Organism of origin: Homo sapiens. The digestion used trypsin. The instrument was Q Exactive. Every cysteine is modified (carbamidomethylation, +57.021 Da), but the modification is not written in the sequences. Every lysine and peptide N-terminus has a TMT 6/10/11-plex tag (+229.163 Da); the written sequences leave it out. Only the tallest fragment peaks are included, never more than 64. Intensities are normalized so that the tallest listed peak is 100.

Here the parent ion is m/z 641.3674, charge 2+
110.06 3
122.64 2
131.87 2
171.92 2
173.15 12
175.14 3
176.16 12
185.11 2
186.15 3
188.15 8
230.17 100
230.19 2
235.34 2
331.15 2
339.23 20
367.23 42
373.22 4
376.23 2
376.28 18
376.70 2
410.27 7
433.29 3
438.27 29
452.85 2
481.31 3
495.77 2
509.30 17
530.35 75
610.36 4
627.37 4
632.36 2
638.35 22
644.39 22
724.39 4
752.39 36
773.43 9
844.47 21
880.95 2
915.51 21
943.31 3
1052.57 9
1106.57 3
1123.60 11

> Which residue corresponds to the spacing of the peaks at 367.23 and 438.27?
A gap of 71.04 fits alanine (A), residue mass 71.04.

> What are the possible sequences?
HAAENPGK
How sure: very strong, 99%

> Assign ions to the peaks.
{"230.17": "tag ion", "339.23": "a1", "367.23": "b1", "376.28": "y1", "376.70": "b5^2+", "410.27": "a2", "433.29": "y2", "438.27": "b2", "481.31": "a3", "509.30": "b3", "530.35": "y3", "627.37": "y4-NH3", "632.36": "prec-H2O^2+", "638.35": "b4", "644.39": "y4", "752.39": "b5", "773.43": "y5", "844.47": "y6", "915.51": "y7"}

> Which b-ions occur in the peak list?
b1, b2, b3, b4 and b5.

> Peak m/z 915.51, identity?
The peak at m/z 915.51 is y7: the last 7 residues (AAENPGK), charge 1+.